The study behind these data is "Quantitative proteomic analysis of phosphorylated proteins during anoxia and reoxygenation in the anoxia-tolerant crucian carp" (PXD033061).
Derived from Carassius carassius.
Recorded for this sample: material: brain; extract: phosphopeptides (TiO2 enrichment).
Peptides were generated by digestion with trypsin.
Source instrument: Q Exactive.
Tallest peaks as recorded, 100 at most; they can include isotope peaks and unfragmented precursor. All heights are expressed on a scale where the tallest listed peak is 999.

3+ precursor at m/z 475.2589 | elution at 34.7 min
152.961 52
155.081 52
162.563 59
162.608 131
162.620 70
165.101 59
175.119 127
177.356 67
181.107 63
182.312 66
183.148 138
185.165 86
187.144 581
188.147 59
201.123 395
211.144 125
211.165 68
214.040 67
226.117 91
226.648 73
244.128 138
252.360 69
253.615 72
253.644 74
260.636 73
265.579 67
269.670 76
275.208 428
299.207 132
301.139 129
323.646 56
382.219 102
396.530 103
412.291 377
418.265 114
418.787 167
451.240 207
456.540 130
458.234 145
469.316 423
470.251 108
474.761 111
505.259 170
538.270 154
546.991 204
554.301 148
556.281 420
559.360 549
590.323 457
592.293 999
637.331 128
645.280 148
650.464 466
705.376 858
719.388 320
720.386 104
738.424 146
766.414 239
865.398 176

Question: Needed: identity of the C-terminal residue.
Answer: Lysine, symbol K.

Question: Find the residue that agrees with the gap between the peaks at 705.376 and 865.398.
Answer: gap=160.022; residue=cysteine (C) with carbamidomethylation; residue mass=160.031

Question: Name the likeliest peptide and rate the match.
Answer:
- KAVLFC(+57.02)LSDDKK	firm, 99%

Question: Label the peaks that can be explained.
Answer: 244.128 (y4-H2O++); 275.208 (y2); 299.207 (b3); 412.291 (b4); 505.259 (y4); 559.360 (b5); 592.293 (y5); 705.376 (y6); 719.388 (b6); 720.386 (b6 iso1); 865.398 (y7)

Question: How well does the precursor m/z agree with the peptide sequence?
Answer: Against the calculated m/z of 475.2586, the error is +0.5 ppm.